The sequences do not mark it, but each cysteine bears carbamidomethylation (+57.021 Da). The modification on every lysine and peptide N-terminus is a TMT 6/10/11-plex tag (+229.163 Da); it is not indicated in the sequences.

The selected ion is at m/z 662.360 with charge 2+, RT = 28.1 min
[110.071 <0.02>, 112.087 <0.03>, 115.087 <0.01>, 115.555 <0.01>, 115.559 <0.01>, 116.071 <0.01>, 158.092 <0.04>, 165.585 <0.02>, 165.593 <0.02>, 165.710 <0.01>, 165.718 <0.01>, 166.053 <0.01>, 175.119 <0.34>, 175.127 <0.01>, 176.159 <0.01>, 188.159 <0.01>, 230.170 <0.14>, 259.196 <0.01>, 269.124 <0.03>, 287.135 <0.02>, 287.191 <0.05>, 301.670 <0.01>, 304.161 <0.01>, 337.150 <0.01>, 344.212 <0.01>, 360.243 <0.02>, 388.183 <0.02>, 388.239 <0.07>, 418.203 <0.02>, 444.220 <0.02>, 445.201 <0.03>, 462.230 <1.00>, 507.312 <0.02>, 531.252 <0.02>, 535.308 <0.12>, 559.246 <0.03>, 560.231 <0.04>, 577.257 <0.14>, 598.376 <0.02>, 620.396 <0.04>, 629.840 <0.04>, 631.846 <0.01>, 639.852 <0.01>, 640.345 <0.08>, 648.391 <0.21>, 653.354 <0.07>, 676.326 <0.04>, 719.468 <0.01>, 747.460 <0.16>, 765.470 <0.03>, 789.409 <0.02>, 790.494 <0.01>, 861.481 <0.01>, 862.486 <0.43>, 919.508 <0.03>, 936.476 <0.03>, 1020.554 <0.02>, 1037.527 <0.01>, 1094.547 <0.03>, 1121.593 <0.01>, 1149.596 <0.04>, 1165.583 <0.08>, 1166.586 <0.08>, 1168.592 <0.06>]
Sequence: GTFIVN[Deamidated]GTER (prob. 0.99)
PTMs: deamidation on N6
Formula: C55[13C]4H95N14[15N]O19
Calculated mass: 1322.7033 Da
Share of listed intensity explained: 81%
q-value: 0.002
Order not fixed by the main ion series: none
Peak annotations:
y1	175.119
y2	304.161
y4	462.230
y5	577.257
y6	676.326
y7	789.409
y8	936.476
y9	1037.527
b1	287.191
b2	388.239
b3	535.308
b4	648.391
b5	747.460
b6	862.486
b7	919.508
b8	1020.554
b9	1149.596
y1-NH3	158.092
y2-NH3	287.135
y3-NH3	388.183
y4-H2O	444.220
y4-NH3	445.201
y5-H2O	559.246
y5-NH3	560.231
a1	259.196
a2	360.243
a3	507.312
a4	620.396
a5	719.468
parent-H2O 2+	653.354
immonium R-NH3	112.087
intact tag	230.170

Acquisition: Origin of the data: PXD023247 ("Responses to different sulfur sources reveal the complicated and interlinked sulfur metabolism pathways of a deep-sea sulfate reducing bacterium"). The analysed material came from Oceanidesulfovibrio marinus. Sample conditions: run type: fraction series; strain: CS1; material: cells. Enzyme used for proteolysis: trypsin. Acquisition: HCD on Q Exactive Plus.